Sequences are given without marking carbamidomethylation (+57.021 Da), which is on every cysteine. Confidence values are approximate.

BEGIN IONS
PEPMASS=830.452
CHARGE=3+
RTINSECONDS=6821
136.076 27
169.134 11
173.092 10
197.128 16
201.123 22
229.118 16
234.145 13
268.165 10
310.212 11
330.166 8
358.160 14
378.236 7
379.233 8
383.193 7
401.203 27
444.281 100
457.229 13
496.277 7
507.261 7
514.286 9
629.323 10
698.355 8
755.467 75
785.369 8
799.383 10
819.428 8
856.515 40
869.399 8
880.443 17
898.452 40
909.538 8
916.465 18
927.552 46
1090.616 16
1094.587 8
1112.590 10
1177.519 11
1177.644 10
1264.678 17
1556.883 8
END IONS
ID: ATIDIDTSVPVISSYATPTIPLSK
Chance of being right: 0.99
Not ruled out: none
Mods: none
Molecular formula: C112H185N25O38
Monoisotopic mass: 2488.3312 Da
Share of listed intensity explained: 84%
Species: Saccharomyces cerevisiae
Observed mass: 2488.334 Da
Annotated peaks: immonium Y (136.08), int VP-CO (169.13), b2 (173.09), int VP (197.13), int IS (201.12), int ID (229.12), y2 (234.15), b3-H2O (268.17), int PVI (310.21), int TID (330.17), y7^2+ (378.24), b4-H2O (383.19), b4 (401.20), y4 (444.28), int IDID (457.23), b5-H2O (496.28), b5 (514.29), y7 (755.47), b8-H2O (799.38), y8 (856.52), b9-H2O (898.45), y9-H2O (909.54), b9 (916.47), y9 (927.55), y10 (1090.62), b11 (1112.59), y11 (1177.64), y12 (1264.68)

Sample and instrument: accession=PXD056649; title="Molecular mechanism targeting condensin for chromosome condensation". Species: Saccharomyces cerevisiae. Experimental condition: material: recombinant full-length Sgo1 with condensin holo-complex; treatment: BS3 crosslinking; extract: gel band, GluC then trypsin digest. Cleavage enzyme: trypsin. The measurements were made on Orbitrap Fusion Lumos.